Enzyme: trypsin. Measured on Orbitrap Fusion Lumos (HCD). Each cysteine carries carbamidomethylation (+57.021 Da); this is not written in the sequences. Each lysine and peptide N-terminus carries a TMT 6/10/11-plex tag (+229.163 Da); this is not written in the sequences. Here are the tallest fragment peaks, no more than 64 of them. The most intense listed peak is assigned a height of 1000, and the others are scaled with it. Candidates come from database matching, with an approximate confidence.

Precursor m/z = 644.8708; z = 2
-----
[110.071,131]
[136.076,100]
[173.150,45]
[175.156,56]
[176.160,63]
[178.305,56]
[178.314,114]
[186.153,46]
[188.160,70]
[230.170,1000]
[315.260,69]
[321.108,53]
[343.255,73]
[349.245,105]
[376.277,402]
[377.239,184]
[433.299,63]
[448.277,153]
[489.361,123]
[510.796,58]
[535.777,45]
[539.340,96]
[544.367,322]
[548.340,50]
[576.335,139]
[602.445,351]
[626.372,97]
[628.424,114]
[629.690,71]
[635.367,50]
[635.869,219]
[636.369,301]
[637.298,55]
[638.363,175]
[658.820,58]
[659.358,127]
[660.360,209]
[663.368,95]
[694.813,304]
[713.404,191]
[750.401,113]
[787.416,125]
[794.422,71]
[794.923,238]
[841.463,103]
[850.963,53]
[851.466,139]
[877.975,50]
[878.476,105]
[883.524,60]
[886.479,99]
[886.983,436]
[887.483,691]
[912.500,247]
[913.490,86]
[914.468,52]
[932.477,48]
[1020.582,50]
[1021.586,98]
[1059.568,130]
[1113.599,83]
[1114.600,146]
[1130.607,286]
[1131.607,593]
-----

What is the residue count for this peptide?
Peptide length = 7 residues.

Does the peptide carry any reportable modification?
None.

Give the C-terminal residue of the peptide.
K, lysine.

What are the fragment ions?
ion	m/z
y1	376.28
y2	539.34
y3	626.37
y4	713.40
y5	841.46
y6	912.50
b1	377.24
b2	448.28
b3	576.34
b4	663.37
b5	750.40
a1	349.25
a3	548.34
precursor-H2O^2	635.87
imm Y	136.08
tag ion	230.17
precursor-H2O^2 isotope	636.37

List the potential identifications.
FAQSSYK
Probability: 99%

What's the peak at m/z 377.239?
The ion observed at m/z 377.239 is b1. It represents the first residue (F), charge 1+.